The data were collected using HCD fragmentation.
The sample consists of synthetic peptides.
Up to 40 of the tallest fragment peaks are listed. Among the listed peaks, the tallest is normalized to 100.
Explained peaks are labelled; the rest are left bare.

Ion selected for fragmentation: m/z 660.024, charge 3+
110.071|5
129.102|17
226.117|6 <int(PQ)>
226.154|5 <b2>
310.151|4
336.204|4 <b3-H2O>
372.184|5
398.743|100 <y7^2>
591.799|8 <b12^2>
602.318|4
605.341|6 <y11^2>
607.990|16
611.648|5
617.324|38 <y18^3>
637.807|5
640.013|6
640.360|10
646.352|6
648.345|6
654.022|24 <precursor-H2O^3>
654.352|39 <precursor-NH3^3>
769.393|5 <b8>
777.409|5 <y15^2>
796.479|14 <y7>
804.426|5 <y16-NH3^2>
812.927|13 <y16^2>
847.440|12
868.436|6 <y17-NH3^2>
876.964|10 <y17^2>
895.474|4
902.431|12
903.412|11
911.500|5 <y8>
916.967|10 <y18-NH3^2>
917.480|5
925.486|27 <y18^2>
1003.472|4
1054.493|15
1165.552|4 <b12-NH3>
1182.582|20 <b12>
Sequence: KPQAGTGEAARDPSLRPAR, 0.90
Modified residues: none
Monoisotopic mass: 1977.0504 Da
Backbone bonds with an ion: 7 of 18
Precursor neutral mass: 1977.050 Da